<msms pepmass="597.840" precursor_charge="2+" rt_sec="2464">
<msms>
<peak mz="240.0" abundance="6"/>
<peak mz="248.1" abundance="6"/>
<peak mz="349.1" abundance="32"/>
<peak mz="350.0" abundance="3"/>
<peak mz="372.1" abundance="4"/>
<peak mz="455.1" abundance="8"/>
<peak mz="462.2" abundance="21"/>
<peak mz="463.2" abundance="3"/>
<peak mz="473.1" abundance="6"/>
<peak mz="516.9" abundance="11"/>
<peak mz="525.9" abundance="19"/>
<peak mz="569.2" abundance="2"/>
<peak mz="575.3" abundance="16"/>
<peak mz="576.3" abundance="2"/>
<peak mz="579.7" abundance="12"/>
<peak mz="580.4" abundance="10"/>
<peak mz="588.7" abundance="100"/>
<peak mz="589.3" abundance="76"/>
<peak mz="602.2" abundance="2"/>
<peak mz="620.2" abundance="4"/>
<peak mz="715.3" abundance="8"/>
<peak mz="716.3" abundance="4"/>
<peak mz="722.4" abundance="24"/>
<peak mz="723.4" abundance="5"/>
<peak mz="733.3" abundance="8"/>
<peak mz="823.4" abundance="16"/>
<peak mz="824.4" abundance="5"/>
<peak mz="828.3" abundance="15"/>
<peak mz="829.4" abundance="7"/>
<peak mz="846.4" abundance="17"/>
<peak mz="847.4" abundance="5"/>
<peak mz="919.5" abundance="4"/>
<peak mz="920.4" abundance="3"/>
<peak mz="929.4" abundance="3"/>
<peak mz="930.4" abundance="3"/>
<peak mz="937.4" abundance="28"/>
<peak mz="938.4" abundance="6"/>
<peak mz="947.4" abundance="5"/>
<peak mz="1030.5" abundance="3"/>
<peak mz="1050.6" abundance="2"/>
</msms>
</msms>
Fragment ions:
588.7: precursor-H2O++
349.1: y3
937.4: y8
722.4: y6
462.2: y4
525.9: y9++
846.4: b8
575.3: y5
823.4: y7
828.3: b8-H2O
516.9: y9-H2O++
715.3: b7-H2O
455.1: b5-H2O
733.3: b7
938.4: y8 M+1
248.1: y2
240.0: b3-H2O
473.1: b5
947.4: b9
824.4: y7 M+1
847.4: b8 M+1
723.4: y6 M+1
620.2: b6
372.1: b4
929.4: b9-H2O
350.0: y3 M+1
1030.5: b10-H2O
463.2: y4 M+1
569.2: y10++
1050.6: y9
576.3: y5 M+1
602.2: b6-H2O
Best candidate: GSINTFLLTTK - very high
PTMs: none; Calculated mass: 1193.6656 Da; Explained intensity: 77%; Bonds covered: 9 of 10; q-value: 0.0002; Residues the ladder does not order: T10-K11

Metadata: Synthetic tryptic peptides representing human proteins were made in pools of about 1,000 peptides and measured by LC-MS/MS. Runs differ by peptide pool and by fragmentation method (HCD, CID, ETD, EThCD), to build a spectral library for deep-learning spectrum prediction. Sample conditions: run type: standard; material: synthetic tryptic peptide pool. Recorded with CID fragmentation (instrument: Orbitrap Fusion ETD). Fragment masses are of low resolution, good to about 0.5 m/z. Origin: chemical peptide synthesis.